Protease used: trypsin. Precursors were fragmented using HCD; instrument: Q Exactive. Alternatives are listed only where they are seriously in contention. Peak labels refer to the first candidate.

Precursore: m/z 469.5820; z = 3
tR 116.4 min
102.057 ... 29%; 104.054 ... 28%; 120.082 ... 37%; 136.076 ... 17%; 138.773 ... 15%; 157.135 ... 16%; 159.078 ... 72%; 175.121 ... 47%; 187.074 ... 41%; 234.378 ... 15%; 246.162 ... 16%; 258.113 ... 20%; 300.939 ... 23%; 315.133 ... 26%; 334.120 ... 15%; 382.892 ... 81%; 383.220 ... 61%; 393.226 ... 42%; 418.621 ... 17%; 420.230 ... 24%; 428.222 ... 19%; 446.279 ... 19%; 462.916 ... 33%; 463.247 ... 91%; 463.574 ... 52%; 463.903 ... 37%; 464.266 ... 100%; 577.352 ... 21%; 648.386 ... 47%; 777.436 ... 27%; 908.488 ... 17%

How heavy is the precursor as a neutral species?
1405.724 Da [(m/z − 1.00728) × 3].

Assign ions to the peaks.
y_1 +R 175.121, y_2 +A 246.162, y_3 +F 393.226, y_4 +A 464.266, y_5 +I 577.352, y_6 +A 648.386, y_7 +E 777.436, y_8 +M 908.488, b_2 +DA 187.074, b_3 +A 258.113, b_4 +G 315.133, b_5 +I 428.222, a_2 159.078, precursor-18^3 463.574, precursor-17^3 463.903, Imm-E 102.057, Imm-M 104.054, Imm-F 120.082

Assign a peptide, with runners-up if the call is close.
DAAGIAMEAIAFAR - 99%

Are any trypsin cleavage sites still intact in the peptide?
Missed cleavages: none.

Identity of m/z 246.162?
m/z 246.162 = y_2; the last 2 residues (AR), charge 1+.

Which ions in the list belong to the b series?
b2, b3, b4 and b5.